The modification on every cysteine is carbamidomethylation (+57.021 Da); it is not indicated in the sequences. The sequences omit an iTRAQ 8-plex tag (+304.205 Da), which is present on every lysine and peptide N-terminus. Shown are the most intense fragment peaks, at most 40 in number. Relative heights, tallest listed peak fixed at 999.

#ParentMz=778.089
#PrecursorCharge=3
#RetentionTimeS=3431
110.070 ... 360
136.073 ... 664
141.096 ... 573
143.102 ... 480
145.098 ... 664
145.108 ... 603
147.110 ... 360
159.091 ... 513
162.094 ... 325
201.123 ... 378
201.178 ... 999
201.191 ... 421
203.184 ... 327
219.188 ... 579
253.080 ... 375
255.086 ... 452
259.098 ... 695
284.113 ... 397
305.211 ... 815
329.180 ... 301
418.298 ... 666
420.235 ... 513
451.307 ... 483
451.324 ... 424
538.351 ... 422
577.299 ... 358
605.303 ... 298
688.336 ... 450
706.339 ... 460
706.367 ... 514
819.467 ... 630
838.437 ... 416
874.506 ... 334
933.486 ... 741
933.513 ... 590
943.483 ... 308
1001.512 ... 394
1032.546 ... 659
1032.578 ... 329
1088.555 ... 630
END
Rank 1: LCGALAAAGM(ox)IASWTSK (0.90)
Chemical formula: C88[13C]14H170N26[15N]2O29S2 | Explained intensity: 19% | Backbone bonds with an ion: 5 of 16 | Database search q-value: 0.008 | Organism: Arachis hypogaea | Precursor neutral mass: 2331.245 Da | Order taken from the database: C2-L5, G9-T15
Fragment matches: 451.324 y1 +K; 538.351 y2 +S; 418.298 b1 +L; 819.467 b5; 1032.578 b8 +AAA; 159.091 immonium W; 305.211 cleaved tag

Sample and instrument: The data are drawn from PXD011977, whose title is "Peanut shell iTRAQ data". The sample material stems from Arachis hypogaea. Proteins were cut into peptides with trypsin. The measurements were made on TripleTOF 5600.